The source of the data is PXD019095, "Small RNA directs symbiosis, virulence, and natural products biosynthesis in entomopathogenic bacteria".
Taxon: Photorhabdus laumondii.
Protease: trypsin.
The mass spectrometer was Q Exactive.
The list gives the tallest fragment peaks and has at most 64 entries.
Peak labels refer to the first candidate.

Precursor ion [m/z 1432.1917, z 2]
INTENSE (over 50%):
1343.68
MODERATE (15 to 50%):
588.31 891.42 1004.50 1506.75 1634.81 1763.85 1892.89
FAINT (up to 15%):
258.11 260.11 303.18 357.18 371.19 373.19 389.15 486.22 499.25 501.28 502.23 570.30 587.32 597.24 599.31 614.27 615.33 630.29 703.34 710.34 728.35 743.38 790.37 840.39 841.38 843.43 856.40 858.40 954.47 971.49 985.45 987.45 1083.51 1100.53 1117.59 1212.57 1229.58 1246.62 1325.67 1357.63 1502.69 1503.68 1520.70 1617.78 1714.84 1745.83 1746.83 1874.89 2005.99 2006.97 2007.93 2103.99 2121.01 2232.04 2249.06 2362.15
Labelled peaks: {"258.11": "internal QE", "260.11": "internal MQ", "303.18": "y2", "357.18": "internal LQD", "371.19": "internal QEL", "373.19": "b3", "389.15": "internal MQE", "486.22": "internal ELQD", "499.25": "internal QELQ", "501.28": "y4", "502.23": "b4", "570.30": "y5-H2O", "588.31": "y5", "703.34": "y6", "743.38": "b6", "790.37": "y7", "840.39": "b7-H2O", "841.38": "b7-NH3", "858.40": "b7", "891.42": "y8", "971.49": "b8", "1004.50": "y9", "1083.51": "b9-NH3", "1100.53": "b9", "1117.59": "y10", "1229.58": "b10", "1325.67": "y12-H2O", "1343.68": "y12", "1357.63": "b11", "1502.69": "b12-H2O", "1503.68": "b12-NH3", "1506.75": "y13", "1520.70": "b12", "1634.81": "y14", "1745.83": "y15-H2O", "1746.83": "y15-H2O M+1", "1763.85": "y15", "1874.89": "y16-H2O", "1892.89": "y16", "2005.99": "y17", "2006.97": "y17 M+1", "2103.99": "y18-NH3", "2121.01": "y18", "2232.04": "y19-NH3", "2249.06": "y19", "2362.15": "y20"}
Suggested sequence: LMQELQDLEEQYPELITSDSPTQR (prob. 0.99)
PTMs: none | Mass error: +3.3 ppm | Bond coverage: 18 of 23 | Source protein: DNA ligase (ligA, Q7MBH2) | Position in protein: 38-61 | Protein's organism: Photorhabdus laumondii | Precursor neutral mass: 2862.369 Da | Stretches of unproven order: L1-Q3, P13-E14, P21-T22, Q23-R24